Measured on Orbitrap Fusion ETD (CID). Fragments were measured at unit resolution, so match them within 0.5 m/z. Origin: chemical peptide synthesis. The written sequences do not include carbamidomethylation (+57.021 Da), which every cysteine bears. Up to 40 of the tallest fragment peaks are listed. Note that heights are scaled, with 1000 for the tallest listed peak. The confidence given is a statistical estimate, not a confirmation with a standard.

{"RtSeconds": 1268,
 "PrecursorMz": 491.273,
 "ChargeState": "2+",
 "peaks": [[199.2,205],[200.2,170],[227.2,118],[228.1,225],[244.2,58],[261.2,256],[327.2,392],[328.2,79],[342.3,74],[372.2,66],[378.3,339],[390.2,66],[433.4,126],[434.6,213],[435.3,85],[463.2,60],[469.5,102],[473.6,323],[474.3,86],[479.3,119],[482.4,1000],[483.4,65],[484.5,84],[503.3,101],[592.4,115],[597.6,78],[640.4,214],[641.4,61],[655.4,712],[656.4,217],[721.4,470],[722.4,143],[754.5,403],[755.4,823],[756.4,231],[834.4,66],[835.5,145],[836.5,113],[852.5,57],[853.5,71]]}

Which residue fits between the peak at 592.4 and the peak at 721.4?
The spacing comes out at 129.0. That corresponds to glutamate (E), residue mass 129.0.

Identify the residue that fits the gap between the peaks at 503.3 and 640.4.
Gap of 137.1 observed, consistent with residue mass 137.1 for histidine (H).

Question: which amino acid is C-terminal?
K, that is, lysine.

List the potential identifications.
LLDHLENK
Confidence in the match: very strong, 99%
Competing matches: -

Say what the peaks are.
{"482.4": "precursor-H2O++", "755.4": "y6", "721.4": "b6", "378.3": "y6++", "261.2": "y2", "756.4": "y6 isotope", "640.4": "y5", "199.2": "a2", "835.5": "b7", "722.4": "b6 isotope", "479.3": "b4", "227.2": "b2", "592.4": "b5", "503.3": "y4", "342.3": "b3", "372.2": "y3-H2O", "390.2": "y3", "641.4": "y5 isotope", "244.2": "y2-NH3"}

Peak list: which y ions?
y2, y3, y4, y5 and y6.

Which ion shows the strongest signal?
m/z 482.4 corresponds to precursor-H2O++, i.e. the whole peptide after loss of water.

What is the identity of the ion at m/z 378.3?
The peak at m/z 378.3 is assigned to y6++, which represents the last 6 residues (DHLENK), charge 2+.

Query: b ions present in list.
b2, b3, b4, b5, b6 and b7.